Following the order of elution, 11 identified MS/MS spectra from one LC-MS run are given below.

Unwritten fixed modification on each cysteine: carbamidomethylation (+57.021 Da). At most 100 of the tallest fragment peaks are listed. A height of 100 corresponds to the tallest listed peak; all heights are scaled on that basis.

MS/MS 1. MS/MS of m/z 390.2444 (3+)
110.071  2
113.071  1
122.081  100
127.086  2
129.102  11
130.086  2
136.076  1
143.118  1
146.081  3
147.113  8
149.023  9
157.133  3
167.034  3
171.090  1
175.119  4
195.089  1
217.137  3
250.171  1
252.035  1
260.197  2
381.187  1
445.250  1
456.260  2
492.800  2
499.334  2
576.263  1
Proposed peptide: AIKNDKPVKR - strong
Precursor mass error: +2.2 ppm; Matched intensity: 7%
Explained peaks:
m/z 175.119: y1
m/z 157.133: a2
m/z 499.334: y4
m/z 492.800: y8(2+)
m/z 250.171: y4(2+)

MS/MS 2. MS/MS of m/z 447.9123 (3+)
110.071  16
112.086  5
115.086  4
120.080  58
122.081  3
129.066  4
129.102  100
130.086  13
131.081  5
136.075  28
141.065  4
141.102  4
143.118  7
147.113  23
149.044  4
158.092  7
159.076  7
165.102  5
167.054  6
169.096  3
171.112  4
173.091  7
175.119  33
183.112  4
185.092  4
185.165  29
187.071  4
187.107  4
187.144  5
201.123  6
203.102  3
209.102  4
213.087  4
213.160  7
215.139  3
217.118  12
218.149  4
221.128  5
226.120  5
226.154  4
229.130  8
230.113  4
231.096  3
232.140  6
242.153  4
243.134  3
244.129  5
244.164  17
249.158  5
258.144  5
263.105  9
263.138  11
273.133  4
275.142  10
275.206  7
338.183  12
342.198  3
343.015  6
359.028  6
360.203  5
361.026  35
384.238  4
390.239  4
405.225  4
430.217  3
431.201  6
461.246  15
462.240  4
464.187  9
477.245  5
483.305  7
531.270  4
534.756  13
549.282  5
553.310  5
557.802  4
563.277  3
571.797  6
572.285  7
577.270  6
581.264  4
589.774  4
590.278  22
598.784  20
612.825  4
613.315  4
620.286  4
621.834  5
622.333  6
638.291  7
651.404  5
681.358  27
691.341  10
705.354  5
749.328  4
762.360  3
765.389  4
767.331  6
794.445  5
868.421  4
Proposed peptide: VQRVPATETQGR - very strong
Precursor mass error: -0.7 ppm; Matched intensity: 18%
Explained peaks:
m/z 175.119: y1
m/z 590.278: y5
m/z 461.246: y4
m/z 691.341: y6
m/z 158.092: y1-17
m/z 572.285: y5-18
m/z 483.305: b4
m/z 232.140: y2
m/z 622.333: y11(2+) iso1
m/z 651.404: b6
m/z 112.086: imm. R-17
m/z 621.834: y11(2+)
m/z 549.282: y10-17(2+)
m/z 360.203: y3
m/z 384.238: b3
m/z 557.802: y10(2+)
m/z 612.825: y11-18(2+)
m/z 242.153: b4(2+)
m/z 613.315: y11-17(2+)
m/z 430.217: y8(2+)
m/z 762.360: y7

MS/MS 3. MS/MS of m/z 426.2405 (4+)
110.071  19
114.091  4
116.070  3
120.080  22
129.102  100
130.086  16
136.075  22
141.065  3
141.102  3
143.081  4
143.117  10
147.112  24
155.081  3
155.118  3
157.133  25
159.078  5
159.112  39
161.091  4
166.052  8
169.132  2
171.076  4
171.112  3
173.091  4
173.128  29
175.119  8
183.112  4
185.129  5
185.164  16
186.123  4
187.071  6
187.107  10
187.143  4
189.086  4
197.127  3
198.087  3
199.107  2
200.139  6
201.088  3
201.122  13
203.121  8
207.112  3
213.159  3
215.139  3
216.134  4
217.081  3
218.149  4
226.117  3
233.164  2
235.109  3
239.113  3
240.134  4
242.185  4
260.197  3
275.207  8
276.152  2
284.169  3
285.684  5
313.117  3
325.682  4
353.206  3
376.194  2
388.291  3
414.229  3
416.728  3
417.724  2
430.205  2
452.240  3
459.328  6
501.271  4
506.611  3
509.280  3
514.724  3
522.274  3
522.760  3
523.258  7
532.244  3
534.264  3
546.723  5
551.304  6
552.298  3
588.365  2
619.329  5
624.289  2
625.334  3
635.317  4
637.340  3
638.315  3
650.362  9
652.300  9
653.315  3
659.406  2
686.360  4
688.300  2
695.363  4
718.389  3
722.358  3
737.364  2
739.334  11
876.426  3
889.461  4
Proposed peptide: EKQLASGLDTAEKALK - strong
Precursor mass error: +1.2 ppm; Matched intensity: 27%
Explained peaks:
m/z 129.102: y1-18
m/z 147.112: y1
m/z 130.086: y1-17
m/z 650.362: y13-17(2+)
m/z 459.328: y4
m/z 285.684: y5-18(2+)
m/z 242.185: y2-18
m/z 240.134: b2-18
m/z 686.360: b13(2+)
m/z 522.274: b10(2+)
m/z 260.197: y2
m/z 414.229: b8(2+)
m/z 588.365: y5
m/z 659.406: y6

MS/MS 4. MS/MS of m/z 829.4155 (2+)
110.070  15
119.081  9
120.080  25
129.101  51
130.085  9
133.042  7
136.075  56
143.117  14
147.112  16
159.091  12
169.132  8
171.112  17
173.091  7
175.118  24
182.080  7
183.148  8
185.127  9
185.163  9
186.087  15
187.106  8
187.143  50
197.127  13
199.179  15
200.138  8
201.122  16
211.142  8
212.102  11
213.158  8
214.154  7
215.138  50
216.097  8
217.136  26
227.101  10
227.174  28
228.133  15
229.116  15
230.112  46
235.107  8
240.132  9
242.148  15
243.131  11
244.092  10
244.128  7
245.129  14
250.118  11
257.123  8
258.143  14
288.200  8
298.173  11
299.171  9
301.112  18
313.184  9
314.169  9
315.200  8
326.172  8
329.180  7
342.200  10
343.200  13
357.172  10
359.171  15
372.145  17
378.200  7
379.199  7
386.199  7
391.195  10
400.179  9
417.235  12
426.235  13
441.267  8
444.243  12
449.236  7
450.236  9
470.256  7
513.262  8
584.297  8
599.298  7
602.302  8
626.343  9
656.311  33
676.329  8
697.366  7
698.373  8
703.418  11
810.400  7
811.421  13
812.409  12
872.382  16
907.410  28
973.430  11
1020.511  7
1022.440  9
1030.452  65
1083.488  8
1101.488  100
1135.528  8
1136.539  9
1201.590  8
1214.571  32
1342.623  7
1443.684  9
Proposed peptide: TLTQIAGTTDGNYFR - very strong
Precursor mass error: +3.4 ppm; Matched intensity: 41%
Explained peaks:
m/z 1101.488: y10
m/z 1030.452: y9
m/z 136.075: imm. Y
m/z 215.138: b2
m/z 187.143: a2
m/z 230.112: int(AGT)
m/z 656.311: y5
m/z 1214.571: y11
m/z 120.080: imm. F
m/z 175.118: y1
m/z 872.382: y7
m/z 242.148: int(IAG)
m/z 197.127: b2-18
m/z 426.235: b4-18
m/z 444.243: b4
m/z 298.173: b3-18
m/z 973.430: y8
m/z 212.102: int(AGT-18)
m/z 1443.684: y13
m/z 313.184: int(QIA)
m/z 1083.488: y10-18
m/z 1342.623: y12

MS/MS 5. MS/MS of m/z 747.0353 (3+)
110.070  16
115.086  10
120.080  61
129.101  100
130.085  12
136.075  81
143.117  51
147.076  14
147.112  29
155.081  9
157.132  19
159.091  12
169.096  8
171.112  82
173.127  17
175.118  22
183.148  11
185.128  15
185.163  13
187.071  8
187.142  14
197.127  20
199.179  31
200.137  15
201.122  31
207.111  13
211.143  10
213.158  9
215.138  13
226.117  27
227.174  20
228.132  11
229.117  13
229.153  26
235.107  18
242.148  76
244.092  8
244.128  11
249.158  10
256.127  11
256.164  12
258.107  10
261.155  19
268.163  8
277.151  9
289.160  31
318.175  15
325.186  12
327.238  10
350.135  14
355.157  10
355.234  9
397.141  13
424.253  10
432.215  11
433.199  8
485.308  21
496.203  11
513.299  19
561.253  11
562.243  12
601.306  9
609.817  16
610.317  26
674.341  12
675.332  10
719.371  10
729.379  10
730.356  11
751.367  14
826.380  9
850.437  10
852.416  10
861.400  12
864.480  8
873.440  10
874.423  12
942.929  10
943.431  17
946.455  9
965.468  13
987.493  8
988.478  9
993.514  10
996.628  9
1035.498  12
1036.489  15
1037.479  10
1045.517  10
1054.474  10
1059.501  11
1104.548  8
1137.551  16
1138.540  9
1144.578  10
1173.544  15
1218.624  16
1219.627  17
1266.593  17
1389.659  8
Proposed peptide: VAALYADFSKDANAQIENGNK - very strong
Precursor mass error: -3.4 ppm; Matched intensity: 41%
Explained peaks:
m/z 129.101: y1-18
m/z 171.112: b2
m/z 136.075: imm. Y
m/z 242.148: b3
m/z 120.080: imm. F
m/z 143.117: a2
m/z 147.112: y1
m/z 261.155: y2
m/z 943.431: y17(2+) iso1
m/z 318.175: y3
m/z 1173.544: y11
m/z 350.135: int(YAD)
m/z 674.341: y6
m/z 130.085: y1-17
m/z 861.400: y16(2+)
m/z 256.164: int(AAL)
m/z 561.253: y5
m/z 244.128: y2-17
m/z 432.215: y4
m/z 327.238: a4
m/z 873.440: y8
m/z 675.332: b13-17(2+)
m/z 942.929: y17(2+)
m/z 355.234: b4
m/z 987.493: y9

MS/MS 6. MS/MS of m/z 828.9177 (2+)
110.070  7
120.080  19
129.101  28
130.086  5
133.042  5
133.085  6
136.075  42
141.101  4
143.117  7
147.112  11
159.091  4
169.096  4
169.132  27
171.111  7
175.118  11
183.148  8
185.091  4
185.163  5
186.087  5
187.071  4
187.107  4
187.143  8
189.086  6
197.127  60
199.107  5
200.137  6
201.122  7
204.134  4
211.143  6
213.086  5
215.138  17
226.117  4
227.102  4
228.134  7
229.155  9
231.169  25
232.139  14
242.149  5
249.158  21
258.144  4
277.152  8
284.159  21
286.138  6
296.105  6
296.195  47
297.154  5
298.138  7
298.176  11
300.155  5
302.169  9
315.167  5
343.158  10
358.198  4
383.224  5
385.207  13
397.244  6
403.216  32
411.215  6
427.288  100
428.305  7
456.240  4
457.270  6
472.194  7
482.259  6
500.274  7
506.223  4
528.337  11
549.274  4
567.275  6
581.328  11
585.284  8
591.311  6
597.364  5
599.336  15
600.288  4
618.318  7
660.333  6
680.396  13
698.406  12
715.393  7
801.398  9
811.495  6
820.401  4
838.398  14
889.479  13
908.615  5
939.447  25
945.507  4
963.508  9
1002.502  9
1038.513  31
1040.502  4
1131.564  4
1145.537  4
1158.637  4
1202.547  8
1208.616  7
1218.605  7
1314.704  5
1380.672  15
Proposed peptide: YLGDGIVTGYGTIDGR - very strong
Precursor mass error: +3.2 ppm; Matched intensity: 20%
Explained peaks:
m/z 136.075: imm. Y
m/z 1038.513: y10
m/z 939.447: y9
m/z 249.158: a2
m/z 1380.672: y14
m/z 838.398: y8
m/z 232.139: y2
m/z 175.118: y1
m/z 801.398: b8-18
m/z 277.152: b2
m/z 1208.616: y12
m/z 618.318: y6
m/z 506.223: b5
m/z 820.401: p-17(2+)

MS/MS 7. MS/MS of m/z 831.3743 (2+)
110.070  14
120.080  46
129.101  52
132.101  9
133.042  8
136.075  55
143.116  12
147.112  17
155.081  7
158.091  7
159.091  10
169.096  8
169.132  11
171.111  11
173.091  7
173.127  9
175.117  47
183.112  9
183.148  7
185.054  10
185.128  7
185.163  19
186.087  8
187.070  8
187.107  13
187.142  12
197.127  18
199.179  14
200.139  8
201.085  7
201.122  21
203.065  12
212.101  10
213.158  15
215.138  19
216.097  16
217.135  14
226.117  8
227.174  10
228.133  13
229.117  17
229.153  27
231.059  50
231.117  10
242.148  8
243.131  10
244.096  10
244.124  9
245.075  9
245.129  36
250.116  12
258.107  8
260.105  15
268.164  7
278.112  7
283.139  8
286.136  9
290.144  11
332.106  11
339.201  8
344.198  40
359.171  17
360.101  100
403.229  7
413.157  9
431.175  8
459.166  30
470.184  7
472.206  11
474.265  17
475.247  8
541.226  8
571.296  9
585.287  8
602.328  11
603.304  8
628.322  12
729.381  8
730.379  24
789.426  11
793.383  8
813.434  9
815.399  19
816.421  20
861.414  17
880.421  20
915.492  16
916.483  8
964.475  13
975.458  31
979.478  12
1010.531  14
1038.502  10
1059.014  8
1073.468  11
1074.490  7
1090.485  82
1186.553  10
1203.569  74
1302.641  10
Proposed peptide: DDEVIDNMQQALDR - very strong
Precursor mass error: -1.3 ppm; Matched intensity: 35%
Explained peaks:
m/z 360.101: b3
m/z 1090.485: y9
m/z 1203.569: y10
m/z 231.059: b2
m/z 175.117: y1
m/z 975.458: y8
m/z 459.166: b4
m/z 730.379: y6
m/z 861.414: y7
m/z 474.265: y4
m/z 203.065: a2
m/z 602.328: y5
m/z 1073.468: y9-17
m/z 332.106: a3
m/z 290.144: y2
m/z 1186.553: y10-17
m/z 1302.641: y11
m/z 585.287: y5-17
m/z 431.175: a4
m/z 403.229: y3
m/z 158.091: y1-17

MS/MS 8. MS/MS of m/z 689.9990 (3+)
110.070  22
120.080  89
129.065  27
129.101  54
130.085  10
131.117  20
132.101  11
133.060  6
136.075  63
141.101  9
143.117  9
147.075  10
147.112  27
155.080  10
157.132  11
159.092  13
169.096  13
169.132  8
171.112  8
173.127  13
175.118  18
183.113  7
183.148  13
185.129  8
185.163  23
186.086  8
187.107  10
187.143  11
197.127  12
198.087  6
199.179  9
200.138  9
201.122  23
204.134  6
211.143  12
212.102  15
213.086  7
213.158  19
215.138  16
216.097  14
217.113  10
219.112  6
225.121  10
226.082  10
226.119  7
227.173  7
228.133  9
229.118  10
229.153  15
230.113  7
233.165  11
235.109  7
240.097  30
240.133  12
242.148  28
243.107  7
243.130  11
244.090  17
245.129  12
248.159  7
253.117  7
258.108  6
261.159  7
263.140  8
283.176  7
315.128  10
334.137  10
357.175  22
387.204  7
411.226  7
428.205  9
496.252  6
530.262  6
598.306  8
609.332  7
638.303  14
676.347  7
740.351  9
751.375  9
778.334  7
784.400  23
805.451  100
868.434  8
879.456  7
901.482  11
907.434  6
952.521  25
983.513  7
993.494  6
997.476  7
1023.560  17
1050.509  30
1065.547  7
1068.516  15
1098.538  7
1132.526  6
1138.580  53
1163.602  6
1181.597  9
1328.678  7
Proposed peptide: EQENPAAFLAEKEAEYTK - very strong
Precursor mass error: -2.2 ppm; Matched intensity: 30%
Explained peaks:
m/z 120.080: imm. F
m/z 136.075: imm. Y
m/z 129.101: y1-18
m/z 1050.509: y9-18
m/z 240.097: b2-18
m/z 147.112: y1
m/z 784.400: y14(2+)
m/z 1068.516: y9
m/z 240.133: int(PAA)
m/z 130.085: y1-17
m/z 740.351: y6
m/z 1181.597: y10
m/z 868.434: y7
m/z 1328.678: y11
m/z 230.113: a2
m/z 248.159: y2
m/z 997.476: y8
m/z 411.226: y3
m/z 258.108: b2
m/z 1163.602: y10-18

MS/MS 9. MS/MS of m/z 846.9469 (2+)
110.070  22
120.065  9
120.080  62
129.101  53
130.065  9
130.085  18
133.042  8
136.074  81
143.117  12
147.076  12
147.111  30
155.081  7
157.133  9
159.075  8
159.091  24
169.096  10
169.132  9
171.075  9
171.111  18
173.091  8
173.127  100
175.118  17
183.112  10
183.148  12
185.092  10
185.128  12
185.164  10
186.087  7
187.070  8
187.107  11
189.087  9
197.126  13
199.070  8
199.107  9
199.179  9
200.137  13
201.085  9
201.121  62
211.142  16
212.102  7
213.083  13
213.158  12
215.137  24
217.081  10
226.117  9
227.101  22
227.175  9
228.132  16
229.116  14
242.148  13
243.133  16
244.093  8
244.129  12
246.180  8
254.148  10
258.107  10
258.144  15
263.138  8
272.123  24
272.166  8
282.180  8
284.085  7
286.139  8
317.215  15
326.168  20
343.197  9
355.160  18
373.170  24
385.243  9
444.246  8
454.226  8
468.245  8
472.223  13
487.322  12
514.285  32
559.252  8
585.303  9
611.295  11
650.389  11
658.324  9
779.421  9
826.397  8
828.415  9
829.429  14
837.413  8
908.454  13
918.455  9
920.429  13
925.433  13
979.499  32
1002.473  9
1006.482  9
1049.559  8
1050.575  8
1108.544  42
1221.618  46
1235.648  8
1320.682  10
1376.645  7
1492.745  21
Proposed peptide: TVGDVLEAEEYGIAVK - strong
Precursor mass error: +10.3 ppm; Matched intensity: 43%
Explained peaks:
m/z 173.127: a2
m/z 136.074: imm. Y
m/z 201.121: b2
m/z 129.101: y1-18
m/z 1221.618: y11
m/z 1108.544: y10
m/z 979.499: y9
m/z 147.111: y1
m/z 373.170: b4
m/z 272.123: int(VGD)
m/z 1492.745: y14
m/z 355.160: b4-18
m/z 130.085: y1-17
m/z 317.215: y3
m/z 258.144: b3
m/z 242.148: int(GIA)
m/z 908.454: y8
m/z 487.322: y5
m/z 650.389: y6
m/z 183.112: b2-18
m/z 1320.682: y12
m/z 779.421: y7
m/z 454.226: b5-18
m/z 246.180: y2
m/z 1376.645: b13

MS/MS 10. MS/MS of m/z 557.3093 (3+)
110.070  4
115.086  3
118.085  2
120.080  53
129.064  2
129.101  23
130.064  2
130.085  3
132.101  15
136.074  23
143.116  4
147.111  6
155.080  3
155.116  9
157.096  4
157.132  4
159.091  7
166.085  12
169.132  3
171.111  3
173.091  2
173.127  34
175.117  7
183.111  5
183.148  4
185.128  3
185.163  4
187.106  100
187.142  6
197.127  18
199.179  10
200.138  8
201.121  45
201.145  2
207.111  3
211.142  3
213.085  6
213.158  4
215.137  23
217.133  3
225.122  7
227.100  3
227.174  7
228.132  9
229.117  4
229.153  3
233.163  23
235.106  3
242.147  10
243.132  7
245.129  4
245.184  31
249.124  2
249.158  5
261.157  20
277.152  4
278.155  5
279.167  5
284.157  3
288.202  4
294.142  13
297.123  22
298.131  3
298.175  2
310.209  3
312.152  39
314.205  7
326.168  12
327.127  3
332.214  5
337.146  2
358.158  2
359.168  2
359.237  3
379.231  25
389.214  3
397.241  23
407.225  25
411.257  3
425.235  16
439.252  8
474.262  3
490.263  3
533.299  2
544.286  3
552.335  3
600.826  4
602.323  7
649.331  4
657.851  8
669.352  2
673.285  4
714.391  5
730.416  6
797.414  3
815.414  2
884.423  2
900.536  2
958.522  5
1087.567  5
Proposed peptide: ELINLEDLKQDLAR - strong
Precursor mass error: +0.8 ppm; Matched intensity: 10%
Explained peaks:
m/z 215.137: a2
m/z 657.851: y11(2+)
m/z 602.323: y5
m/z 243.132: b2
m/z 225.122: b2-18
m/z 175.117: y1
m/z 730.416: y6
m/z 958.522: y8
m/z 1087.567: y9
m/z 714.391: y12(2+)
m/z 649.331: y11-17(2+)
m/z 600.826: y10(2+)
m/z 474.262: y4
m/z 544.286: y9(2+)
m/z 359.237: y3

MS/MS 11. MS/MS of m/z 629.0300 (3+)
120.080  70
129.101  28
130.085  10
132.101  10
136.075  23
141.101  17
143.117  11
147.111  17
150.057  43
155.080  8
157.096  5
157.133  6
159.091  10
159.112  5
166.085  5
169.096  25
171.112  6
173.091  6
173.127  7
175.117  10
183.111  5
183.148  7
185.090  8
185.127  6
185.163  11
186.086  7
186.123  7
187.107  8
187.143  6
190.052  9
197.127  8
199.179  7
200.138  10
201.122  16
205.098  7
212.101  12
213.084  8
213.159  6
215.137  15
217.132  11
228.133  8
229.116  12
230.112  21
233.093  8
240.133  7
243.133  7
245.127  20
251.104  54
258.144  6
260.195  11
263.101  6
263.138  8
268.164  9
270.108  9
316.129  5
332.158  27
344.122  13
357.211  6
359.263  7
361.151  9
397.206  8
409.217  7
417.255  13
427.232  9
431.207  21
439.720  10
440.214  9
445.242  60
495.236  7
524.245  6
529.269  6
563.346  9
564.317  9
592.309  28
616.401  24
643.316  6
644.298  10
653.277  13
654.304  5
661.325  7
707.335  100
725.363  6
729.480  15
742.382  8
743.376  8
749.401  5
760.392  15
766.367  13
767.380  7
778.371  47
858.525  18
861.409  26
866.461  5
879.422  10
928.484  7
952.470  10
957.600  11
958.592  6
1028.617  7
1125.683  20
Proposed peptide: FGGTLANVPAVELGSIVIK - very strong
Precursor mass error: -2.1 ppm; Matched intensity: 26%
Explained peaks:
m/z 120.080: imm. F
m/z 129.101: y1-18
m/z 616.401: y6
m/z 1125.683: y11
m/z 858.525: y8
m/z 147.111: y1
m/z 729.480: y7
m/z 760.392: b8
m/z 957.600: y9
m/z 260.195: y2
m/z 644.298: b7-17
m/z 130.085: y1-17
m/z 268.164: int(VPA)
m/z 563.346: y11(2+)
m/z 397.206: int(PAVE)
m/z 742.382: b8-18
m/z 743.376: b8-17
m/z 928.484: b10
m/z 661.325: b7
m/z 205.098: b2
m/z 1028.617: y10
m/z 359.263: y3
m/z 240.133: int(LGS-18)
m/z 643.316: b7-18
m/z 258.144: int(LGS)
m/z 529.269: b6-18
m/z 357.211: int(GSIV)

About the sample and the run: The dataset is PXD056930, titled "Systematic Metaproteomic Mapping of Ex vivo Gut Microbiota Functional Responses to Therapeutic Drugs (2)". The sample: organism: human gut metagenome; material: feces (ex vivo cultured gut microbiota). The proteins underwent trypsin digestion. Acquisition: HCD on Orbitrap Exploris 480.